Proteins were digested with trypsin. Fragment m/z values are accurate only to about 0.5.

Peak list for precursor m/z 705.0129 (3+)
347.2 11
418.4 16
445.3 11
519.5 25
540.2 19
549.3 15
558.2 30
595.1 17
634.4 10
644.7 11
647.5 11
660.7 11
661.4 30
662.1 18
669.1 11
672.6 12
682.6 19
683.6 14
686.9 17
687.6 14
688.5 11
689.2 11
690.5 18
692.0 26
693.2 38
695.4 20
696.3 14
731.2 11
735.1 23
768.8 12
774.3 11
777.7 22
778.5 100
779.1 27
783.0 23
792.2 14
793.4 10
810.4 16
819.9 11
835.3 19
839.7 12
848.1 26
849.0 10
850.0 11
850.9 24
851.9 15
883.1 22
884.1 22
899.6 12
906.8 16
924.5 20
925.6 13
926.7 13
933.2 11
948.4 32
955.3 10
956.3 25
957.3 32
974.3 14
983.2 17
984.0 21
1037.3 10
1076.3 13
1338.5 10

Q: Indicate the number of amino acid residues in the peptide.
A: 19 amino acid residues.

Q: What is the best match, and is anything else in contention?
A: SLDEISFGQVLM(ox)DLMAEAK
Posterior probability: 98%
Other contenders: nothing close

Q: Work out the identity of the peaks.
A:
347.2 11 y3
418.4 16 y4
445.3 11 b4
519.5 25 y9++
540.2 19 b5-H2O
549.3 15 y5
558.2 30 b5
595.1 17 n/a
634.4 10 n/a
644.7 11 n/a
647.5 11 n/a
660.7 11 n/a
661.4 30 y12++
662.1 18 n/a
669.1 11 b12++
672.6 12 n/a
682.6 19 n/a
683.6 14 n/a
686.9 17 n/a
687.6 14 n/a
688.5 11 n/a
689.2 11 n/a
690.5 18 n/a
692.0 26 n/a
693.2 38 n/a
695.4 20 n/a
696.3 14 n/a
731.2 11 n/a
735.1 23 y13++
768.8 12 n/a
774.3 11 n/a
777.7 22 n/a
778.5 100 y14++
779.1 27 n/a
783.0 23 b14++
792.2 14 b7
793.4 10 n/a
810.4 16 n/a
819.9 11 n/a
835.3 19 y15++
839.7 12 n/a
848.1 26 n/a
849.0 10 n/a
850.0 11 n/a
850.9 24 n/a
851.9 15 n/a
883.1 22 n/a
884.1 22 n/a
899.6 12 y16++
906.8 16 n/a
924.5 20 y8
925.6 13 y8 13C
926.7 13 n/a
933.2 11 n/a
948.4 32 b17++
955.3 10 n/a
956.3 25 n/a
957.3 32 y17++
974.3 14 n/a
983.2 17 n/a
984.0 21 b18++
1037.3 10 y9
1076.3 13 b10
1338.5 10 n/a

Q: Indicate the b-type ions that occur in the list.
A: b4, b5, b7, b10, b12, b14, b17 and b18.

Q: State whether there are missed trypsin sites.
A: No site was missed.

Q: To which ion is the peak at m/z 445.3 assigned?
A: mz=445.3; ion=b4; description=the first 4 residues (SLDE), charge 1+